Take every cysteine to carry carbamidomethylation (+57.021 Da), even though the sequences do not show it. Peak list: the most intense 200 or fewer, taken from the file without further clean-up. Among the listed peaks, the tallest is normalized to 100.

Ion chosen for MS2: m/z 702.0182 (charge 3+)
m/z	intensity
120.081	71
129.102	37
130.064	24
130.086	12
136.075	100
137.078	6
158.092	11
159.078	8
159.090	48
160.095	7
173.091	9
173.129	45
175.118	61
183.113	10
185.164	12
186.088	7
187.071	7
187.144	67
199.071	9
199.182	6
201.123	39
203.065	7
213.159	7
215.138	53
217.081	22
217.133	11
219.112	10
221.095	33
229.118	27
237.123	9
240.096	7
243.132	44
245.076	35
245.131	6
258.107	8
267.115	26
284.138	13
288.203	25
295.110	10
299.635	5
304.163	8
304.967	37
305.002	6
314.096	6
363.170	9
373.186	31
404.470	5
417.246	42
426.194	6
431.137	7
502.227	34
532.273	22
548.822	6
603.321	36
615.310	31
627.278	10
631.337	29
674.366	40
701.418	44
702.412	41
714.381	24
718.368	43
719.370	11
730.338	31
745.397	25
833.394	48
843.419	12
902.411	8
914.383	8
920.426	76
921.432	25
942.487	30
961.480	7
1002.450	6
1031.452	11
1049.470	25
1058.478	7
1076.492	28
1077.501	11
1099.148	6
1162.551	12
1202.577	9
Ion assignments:
y(1) +R	175.118
y(2) +L	288.203
y(3) +E	417.246
y(4) +D	532.273
y(5) +V	631.337
y(6) +S	718.368
y(7) +N(+0.98)	833.394
y(8) +S	920.426
y(9) +E	1049.470
y(10) +L	1162.551
b(2) +LD	229.118
b(6)	730.338
b(7) +L	843.419
b(8) +V	942.487
y(1)-NH3	158.092
y(8)-H2O	902.411
y(9)-H2O	1031.452
a(2)	201.123
int. PFQ	373.186
int. PFQE	502.227
int. PFQEL	615.310
int. PFQELV	714.381
immonium F	120.081
y(6) isotope	719.370
y(8) isotope	921.432
Proposed sequence: LDPFQELVLESN(+0.98)SVDELR
Assignment confidence: 0.99
Modifications: deamidation on N12; Calculated monoisotopic mass: 2103.0372 Da; Mass error: -2.1 ppm; Cleavages seen: 13 of 17; Organism: Mus musculus

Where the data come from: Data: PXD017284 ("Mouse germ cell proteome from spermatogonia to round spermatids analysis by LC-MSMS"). This one is from Mus musculus. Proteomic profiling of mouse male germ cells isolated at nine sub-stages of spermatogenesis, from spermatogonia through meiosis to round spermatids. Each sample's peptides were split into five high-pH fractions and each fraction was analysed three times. Recorded for this sample: material: male germ cells; time: round spermatids; fraction: fraction 1. enzyme=trypsin. Recorded with HCD fragmentation (instrument: Q Exactive HF).